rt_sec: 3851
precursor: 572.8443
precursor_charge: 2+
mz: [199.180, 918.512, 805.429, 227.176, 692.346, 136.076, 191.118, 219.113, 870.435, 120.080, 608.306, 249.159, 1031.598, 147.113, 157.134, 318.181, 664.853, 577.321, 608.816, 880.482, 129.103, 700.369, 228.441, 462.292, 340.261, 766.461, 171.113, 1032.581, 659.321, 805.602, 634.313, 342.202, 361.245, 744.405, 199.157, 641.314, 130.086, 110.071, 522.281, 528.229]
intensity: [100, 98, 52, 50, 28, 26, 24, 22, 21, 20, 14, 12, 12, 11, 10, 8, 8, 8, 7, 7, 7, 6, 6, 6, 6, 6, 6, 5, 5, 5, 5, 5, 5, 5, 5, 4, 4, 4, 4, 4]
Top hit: IIILDDTTLK
Posterior probability: 99%
Modified residues: none; Theoretical neutral mass: 1143.6751 Da; Precursor mass error: -0.9 ppm; Share of listed intensity explained: 61%; Bond coverage: 8 of 9; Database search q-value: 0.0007; Protein's organism: Rattus norvegicus; Measured neutral mass: 1143.674 Da
Interpreted peaks: a2 199.180, y8 918.512, y7 805.429, b2 227.176, y6 692.346, y9 1031.598, y1 147.113, y5 577.321, y1-H2O 129.103, y4 462.292, b3 340.261, ILD internal 342.202, y3 361.245, y1-NH3 130.086

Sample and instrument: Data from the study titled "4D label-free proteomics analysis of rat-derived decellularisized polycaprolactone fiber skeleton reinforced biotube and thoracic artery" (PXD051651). The sample derives from Rattus norvegicus. Recorded for this sample: material: decellularized polycaprolactone fiber reinforced biotube. The proteins were cleaved with trypsin. Tandem mass spectra were obtained on Orbitrap Fusion by means of HCD fragmentation.